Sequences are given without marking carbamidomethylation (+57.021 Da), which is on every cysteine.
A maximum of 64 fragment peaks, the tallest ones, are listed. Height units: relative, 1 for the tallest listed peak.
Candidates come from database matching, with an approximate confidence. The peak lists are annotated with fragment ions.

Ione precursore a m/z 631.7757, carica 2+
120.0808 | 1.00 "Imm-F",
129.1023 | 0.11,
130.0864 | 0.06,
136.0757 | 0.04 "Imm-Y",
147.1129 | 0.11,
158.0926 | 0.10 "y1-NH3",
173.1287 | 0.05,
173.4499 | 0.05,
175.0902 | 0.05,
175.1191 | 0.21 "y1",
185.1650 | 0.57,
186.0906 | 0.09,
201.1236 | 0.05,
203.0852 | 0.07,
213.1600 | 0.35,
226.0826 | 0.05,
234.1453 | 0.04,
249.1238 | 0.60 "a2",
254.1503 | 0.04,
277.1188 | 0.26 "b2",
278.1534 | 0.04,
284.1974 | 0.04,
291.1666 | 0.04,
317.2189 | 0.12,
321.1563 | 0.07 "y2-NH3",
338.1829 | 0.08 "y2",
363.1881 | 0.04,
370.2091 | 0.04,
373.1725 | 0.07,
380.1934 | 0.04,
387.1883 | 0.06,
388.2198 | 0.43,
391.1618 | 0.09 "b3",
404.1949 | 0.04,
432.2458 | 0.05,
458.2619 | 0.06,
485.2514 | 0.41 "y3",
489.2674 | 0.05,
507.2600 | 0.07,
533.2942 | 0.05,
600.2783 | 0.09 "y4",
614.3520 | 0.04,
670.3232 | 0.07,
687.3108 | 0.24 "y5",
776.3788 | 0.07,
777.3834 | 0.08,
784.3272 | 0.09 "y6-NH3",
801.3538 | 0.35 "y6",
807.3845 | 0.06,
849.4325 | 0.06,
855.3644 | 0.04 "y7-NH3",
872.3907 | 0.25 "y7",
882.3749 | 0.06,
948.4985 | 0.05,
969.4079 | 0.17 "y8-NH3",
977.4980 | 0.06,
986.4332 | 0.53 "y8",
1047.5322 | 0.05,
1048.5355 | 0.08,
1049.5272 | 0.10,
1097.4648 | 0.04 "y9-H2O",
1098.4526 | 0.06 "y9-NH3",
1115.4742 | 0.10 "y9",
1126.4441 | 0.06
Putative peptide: FENANSDFYR (0.99)
Modifications: none | Molecular formula: C56H75N15O19 | Bond coverage: 9 of 9 | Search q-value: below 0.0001 | Source protein: Cytosol non-specific dipeptidase (FN1277, Q8RE49) | Location: 198-207
Probable second peptide in the scan: VLASLDTATPGSK (2+), giving y1 = 147.1129, b2 = 213.1600, y2 = 234.1453, b3 = 284.1974, y3 = 291.1666, y4 = 388.2198, y5 = 489.2674, y8 = 776.3788, y11 = 1047.5322

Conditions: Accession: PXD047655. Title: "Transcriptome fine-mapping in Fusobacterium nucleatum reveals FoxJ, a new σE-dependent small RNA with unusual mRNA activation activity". Biological source: Fusobacterium nucleatum subsp. nucleatum ATCC 23726. Protease: trypsin. Instrument = Orbitrap Fusion; fragmentation = HCD.